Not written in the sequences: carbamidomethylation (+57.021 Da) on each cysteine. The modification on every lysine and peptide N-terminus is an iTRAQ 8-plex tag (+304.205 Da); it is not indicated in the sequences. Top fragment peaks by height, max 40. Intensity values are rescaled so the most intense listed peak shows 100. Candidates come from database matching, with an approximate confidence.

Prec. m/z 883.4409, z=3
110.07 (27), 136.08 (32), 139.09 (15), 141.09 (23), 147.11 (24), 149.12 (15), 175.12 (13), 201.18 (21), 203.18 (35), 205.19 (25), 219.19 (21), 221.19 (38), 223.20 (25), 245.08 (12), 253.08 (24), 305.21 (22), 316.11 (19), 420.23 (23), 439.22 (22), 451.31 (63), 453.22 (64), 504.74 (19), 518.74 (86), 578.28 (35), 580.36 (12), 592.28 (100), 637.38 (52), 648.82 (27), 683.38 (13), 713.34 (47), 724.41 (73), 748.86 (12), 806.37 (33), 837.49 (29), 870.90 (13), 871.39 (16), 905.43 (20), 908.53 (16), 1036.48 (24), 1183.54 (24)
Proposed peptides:
- DHSGGFMFIEADEALSGEK | 99%
Calculated mass: 2647.3049 Da
Precursor mass error: -1.5 ppm
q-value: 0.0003
Protein's organism: Penaeus vannamei
Precursor neutral mass: 2647.301 Da
Matched peaks:
110.07 27 imm. H
136.08 32 ?
139.09 15 ?
141.09 23 ?
147.11 24 ?
149.12 15 ?
175.12 13 ?
201.18 21 ?
203.18 35 ?
205.19 25 ?
219.19 21 ?
221.19 38 ?
223.20 25 ?
245.08 12 int DE
253.08 24 ?
305.21 22 ?
316.11 19 int EAD
420.23 23 b1
439.22 22 ?
451.31 63 y1
453.22 64 b6++
504.74 19 ?
518.74 86 b7++
578.28 35 ?
580.36 12 y2
592.28 100 b8++
637.38 52 y3
648.82 27 b9++
683.38 13 ?
713.34 47 b10++
724.41 73 y4
748.86 12 b11++
806.37 33 b12++
837.49 29 y5
870.90 13 b13++
871.39 16 ?
905.43 20 b6
908.53 16 y6
1036.48 24 b7
1183.54 24 b8

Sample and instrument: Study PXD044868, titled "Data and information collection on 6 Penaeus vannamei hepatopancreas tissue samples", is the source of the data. Sample: Penaeus vannamei. Experimental condition: material: hepatopancreas; treatment: white spot syndrome virus infection; time: 12 h post infection. Proteolysis was carried out with trypsin. Mass spectrometer used: Q Exactive HF.